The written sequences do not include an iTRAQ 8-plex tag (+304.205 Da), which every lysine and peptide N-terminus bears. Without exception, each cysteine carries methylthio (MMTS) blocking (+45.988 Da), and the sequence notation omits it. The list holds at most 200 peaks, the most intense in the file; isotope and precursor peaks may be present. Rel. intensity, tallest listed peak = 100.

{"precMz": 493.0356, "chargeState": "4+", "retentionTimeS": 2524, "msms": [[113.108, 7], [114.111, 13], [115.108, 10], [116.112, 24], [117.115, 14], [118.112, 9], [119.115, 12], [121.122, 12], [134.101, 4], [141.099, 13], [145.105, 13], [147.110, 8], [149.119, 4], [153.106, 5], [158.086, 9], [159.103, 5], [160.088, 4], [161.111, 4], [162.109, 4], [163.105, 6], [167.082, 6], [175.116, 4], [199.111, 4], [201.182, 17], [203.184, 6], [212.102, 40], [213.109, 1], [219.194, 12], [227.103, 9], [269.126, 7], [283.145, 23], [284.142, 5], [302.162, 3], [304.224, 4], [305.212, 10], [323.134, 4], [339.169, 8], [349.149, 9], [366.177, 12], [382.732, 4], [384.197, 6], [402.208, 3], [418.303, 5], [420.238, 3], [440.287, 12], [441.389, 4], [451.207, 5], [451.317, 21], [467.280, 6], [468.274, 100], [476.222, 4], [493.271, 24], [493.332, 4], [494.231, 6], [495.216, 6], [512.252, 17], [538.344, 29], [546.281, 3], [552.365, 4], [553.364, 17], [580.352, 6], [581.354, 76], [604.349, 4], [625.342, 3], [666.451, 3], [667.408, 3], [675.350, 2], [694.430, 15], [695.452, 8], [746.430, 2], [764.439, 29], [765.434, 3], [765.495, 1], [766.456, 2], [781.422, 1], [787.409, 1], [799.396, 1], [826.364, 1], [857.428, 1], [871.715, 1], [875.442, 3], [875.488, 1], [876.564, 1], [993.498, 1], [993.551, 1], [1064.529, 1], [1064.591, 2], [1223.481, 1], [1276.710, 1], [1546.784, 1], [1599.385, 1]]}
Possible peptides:
  YLIPNATQPESK | 99%
Modifications: only the fixed ones; Error: -0.4 ppm; Matched intensity: 57%; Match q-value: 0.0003; Source protein: 14-3-3 protein beta/alpha (YWHAB, P31946); Location: 106-117; Organism: Homo sapiens
Peak identities:
113.108,reporter
114.111,reporter
115.108,reporter
116.112,reporter
117.115,reporter
118.112,reporter
119.115,reporter
121.122,reporter
212.102,int(PN)
227.103,int(PE)
305.212,intact tag
382.732,y4(2+)
440.287,a1
451.317,y1
468.274,b1
538.344,y2
553.364,a2
581.354,b2
666.451,a3
694.430,b3
746.430,y4-18
764.439,y4
875.488,y5-17
993.551,y6
1064.591,y7

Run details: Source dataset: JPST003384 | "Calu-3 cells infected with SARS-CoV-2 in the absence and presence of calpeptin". Source organism: Homo sapiens. Experimental condition: strain: Calu-3; material: cells. The peptides come from proteins digested with trypsin. The mass spectrometer was TripleTOF 5600.